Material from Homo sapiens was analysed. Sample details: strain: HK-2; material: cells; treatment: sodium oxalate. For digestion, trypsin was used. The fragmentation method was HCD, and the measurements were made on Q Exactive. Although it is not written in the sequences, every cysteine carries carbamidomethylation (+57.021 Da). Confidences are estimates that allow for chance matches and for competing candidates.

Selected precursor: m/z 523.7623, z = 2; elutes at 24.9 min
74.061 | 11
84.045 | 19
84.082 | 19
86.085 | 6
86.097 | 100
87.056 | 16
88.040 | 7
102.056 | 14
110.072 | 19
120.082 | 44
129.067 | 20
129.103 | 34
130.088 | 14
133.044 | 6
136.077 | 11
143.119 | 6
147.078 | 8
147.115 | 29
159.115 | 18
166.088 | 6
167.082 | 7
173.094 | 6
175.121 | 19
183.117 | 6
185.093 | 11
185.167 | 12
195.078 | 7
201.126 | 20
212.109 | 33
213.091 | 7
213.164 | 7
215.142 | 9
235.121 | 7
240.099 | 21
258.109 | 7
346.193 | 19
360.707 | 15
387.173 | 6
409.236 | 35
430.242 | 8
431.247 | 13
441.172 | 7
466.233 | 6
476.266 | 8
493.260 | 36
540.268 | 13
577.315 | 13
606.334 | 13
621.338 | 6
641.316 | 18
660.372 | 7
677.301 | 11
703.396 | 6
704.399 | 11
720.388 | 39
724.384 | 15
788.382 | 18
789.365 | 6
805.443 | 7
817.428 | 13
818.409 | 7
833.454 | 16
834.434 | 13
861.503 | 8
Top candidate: DPNNIFGNR
Assignment confidence: near certain
Calculated monoisotopic mass: 1045.4941 Da; Share of listed intensity explained: 35%; Source protein: Alkyldihydroxyacetonephosphate synthase, peroxisomal (AGPS, O00116); Organism: Homo sapiens; Termini: one end was not made by the enzyme; Stretches of unproven order: G7-N8
Interpreted peaks:
74.061 | 11 <n/a>
84.045 | 19 <n/a>
84.082 | 19 <n/a>
86.085 | 6 <n/a>
86.097 | 100 <imm L/I>
87.056 | 16 <imm N>
88.040 | 7 <a1>
102.056 | 14 <n/a>
110.072 | 19 <n/a>
120.082 | 44 <imm F>
129.067 | 20 <n/a>
129.103 | 34 <n/a>
130.088 | 14 <n/a>
133.044 | 6 <n/a>
136.077 | 11 <n/a>
143.119 | 6 <n/a>
147.078 | 8 <n/a>
147.115 | 29 <n/a>
159.115 | 18 <n/a>
166.088 | 6 <n/a>
167.082 | 7 <n/a>
173.094 | 6 <n/a>
175.121 | 19 <y1>
183.117 | 6 <n/a>
185.093 | 11 <a2>
185.167 | 12 <n/a>
195.078 | 7 <b2-18>
201.126 | 20 <n/a>
212.109 | 33 <n/a>
213.091 | 7 <b2>
213.164 | 7 <n/a>
215.142 | 9 <n/a>
235.121 | 7 <n/a>
240.099 | 21 <n/a>
258.109 | 7 <n/a>
346.193 | 19 <y3>
360.707 | 15 <n/a>
387.173 | 6 <n/a>
409.236 | 35 <n/a>
430.242 | 8 <n/a>
431.247 | 13 <n/a>
441.172 | 7 <b4>
466.233 | 6 <y8(2+)>
476.266 | 8 <n/a>
493.260 | 36 <y4>
540.268 | 13 <n/a>
577.315 | 13 <n/a>
606.334 | 13 <y5>
621.338 | 6 <n/a>
641.316 | 18 <n/a>
660.372 | 7 <n/a>
677.301 | 11 <n/a>
703.396 | 6 <n/a>
704.399 | 11 <n/a>
720.388 | 39 <y6>
724.384 | 15 <n/a>
788.382 | 18 <n/a>
789.365 | 6 <n/a>
805.443 | 7 <n/a>
817.428 | 13 <n/a>
818.409 | 7 <n/a>
833.454 | 16 <n/a>
834.434 | 13 <y7>
861.503 | 8 <n/a>